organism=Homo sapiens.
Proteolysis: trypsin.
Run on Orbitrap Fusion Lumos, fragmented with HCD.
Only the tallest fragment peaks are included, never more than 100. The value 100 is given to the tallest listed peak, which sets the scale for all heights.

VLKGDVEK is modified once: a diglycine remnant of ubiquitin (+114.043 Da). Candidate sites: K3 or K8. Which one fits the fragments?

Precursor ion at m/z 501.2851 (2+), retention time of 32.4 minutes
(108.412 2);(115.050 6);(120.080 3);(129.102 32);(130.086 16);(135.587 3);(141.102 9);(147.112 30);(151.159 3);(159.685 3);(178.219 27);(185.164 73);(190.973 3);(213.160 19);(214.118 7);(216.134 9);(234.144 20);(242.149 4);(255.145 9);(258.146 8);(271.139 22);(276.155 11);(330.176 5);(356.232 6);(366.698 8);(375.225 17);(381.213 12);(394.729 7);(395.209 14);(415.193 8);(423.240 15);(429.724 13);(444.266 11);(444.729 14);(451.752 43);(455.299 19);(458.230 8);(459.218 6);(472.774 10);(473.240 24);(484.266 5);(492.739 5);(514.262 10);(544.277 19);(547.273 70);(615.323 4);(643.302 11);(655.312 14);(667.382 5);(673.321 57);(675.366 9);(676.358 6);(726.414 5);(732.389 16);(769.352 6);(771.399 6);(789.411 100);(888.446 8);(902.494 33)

K3 is the site: VLK(gg)GDVEK. The observation of y1 at 147.112, b3 at 455.299 and y5 at 547.273 is consistent with K3 and inconsistent with K8.

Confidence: 99%
Interpreted peaks: 129.102 y1-H2O, 130.086 y1-NH3, 147.112 y1, 185.164 a2, 213.160 b2, 258.146 y2-H2O, 276.155 y2, 356.232 int(LK(gg)), 375.225 y3, 395.209 y6(2+), 415.193 int(K(gg)GD), 451.752 y7(2+), 455.299 b3, 514.262 int(K(gg)GDV), 547.273 y5, 726.414 b6, 771.399 y6-H2O, 789.411 y6, 902.494 y7